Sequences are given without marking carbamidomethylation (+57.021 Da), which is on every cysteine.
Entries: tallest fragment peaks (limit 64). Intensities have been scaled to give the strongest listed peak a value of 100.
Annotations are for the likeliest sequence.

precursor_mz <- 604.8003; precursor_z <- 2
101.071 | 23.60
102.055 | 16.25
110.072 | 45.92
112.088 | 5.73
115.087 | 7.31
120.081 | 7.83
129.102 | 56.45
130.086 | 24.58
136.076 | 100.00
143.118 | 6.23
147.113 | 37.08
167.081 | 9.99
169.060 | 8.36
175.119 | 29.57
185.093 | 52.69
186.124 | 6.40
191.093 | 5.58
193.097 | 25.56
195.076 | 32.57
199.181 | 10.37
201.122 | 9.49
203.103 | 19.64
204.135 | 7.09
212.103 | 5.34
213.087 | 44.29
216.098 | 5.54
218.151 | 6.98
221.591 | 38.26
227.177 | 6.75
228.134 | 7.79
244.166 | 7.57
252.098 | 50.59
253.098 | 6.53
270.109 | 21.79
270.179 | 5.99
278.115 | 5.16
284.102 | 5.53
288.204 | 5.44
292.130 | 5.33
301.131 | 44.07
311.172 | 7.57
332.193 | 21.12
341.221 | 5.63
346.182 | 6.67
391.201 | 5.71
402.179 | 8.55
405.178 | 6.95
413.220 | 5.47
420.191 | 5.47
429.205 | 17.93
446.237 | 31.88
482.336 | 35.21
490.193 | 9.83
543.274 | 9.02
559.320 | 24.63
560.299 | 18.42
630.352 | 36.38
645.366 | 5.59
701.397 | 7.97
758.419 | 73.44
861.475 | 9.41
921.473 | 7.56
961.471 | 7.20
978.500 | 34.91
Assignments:
| m/z | ion |
|---|---|
| 147.113 | y1 |
| 218.151 | y2 |
| 332.193 | y3 |
| 446.237 | y4 |
| 559.320 | y5 |
| 630.352 | y6 |
| 701.397 | y7 |
| 758.419 | y8 |
| 921.473 | y9 |
| 978.500 | y10 |
| 129.102 | y1-H2O |
| 130.086 | y1-NH3 |
| 201.122 | y2-NH3 |
| 429.205 | y4-NH3 |
| 961.471 | y10-NH3 |
| 213.087 | b2-H2O |
| 270.109 | b3-H2O |
| 490.193 | b5-H2O |
| 102.055 | a1 |
| 203.103 | a2 |
| 228.134 | int. IN |
| 278.115 | int. GYG |
| 292.130 | int. YGA |
| 136.076 | imm Y |
Top hit: [Acetyl]-STGYGAAINNAK
Est. probability: 0.99
Also possible: none close
Formula: C51H81N15O19 | Matched intensity: 51% | Bonds covered: 10 of 11 | Protein match: All-trans-retinol dehydrogenase [NAD(+)] ADH4 (ADH4, P08319) | Precursor neutral mass: 1207.586 Da | Order taken from the database: S1-T2

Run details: In terms of species, the sample is from Homo sapiens. Conditions of this sample: material: liver tissue; method: LC-MS/MS, Q Exactive HF. Peptide fragmentation: HCD.